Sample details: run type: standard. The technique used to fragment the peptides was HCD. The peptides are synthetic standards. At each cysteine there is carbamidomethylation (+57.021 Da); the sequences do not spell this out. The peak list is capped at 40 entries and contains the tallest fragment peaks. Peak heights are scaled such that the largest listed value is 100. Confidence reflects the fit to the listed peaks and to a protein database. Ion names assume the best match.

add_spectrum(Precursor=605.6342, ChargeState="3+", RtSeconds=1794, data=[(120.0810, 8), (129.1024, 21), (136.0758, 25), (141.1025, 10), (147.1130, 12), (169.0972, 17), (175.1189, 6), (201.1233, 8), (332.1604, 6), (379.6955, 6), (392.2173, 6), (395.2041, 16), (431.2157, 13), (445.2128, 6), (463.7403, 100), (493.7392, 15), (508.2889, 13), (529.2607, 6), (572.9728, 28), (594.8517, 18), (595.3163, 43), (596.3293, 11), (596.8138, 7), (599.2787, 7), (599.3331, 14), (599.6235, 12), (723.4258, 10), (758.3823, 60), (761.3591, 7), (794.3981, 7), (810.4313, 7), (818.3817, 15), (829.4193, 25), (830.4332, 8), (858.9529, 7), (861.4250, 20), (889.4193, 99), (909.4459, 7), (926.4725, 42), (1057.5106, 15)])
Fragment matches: 175.1189 y(1) | 395.2041 y(3) | 508.2889 y(4) | 595.3163 y(5) | 758.3823 y(6) | 379.6955 y(6)++ | 829.4193 y(7) | 926.4725 y(8) | 463.7403 y(8)++ | 332.1604 b(3) | 761.3591 b(7) | 818.3817 b(8) | 889.4193 b(9) | 445.2128 b(9)++ | 493.7392 b(10)++ | 1057.5106 b(11) | 529.2607 b(11)++ | 909.4459 y(8)-NH3 | 861.4250 a(9) | 599.6235 precursor-H2O+++ | 141.1025 internal AP-CO | 169.0972 internal AP | 201.1233 internal TV | 136.0758 Y immonium
Best candidate: MTVRGTDGAPAYSIYGR 99%
Elemental formula: C78H123N23O25S
Share of listed intensity explained: 76%
Bond coverage: 10 of 16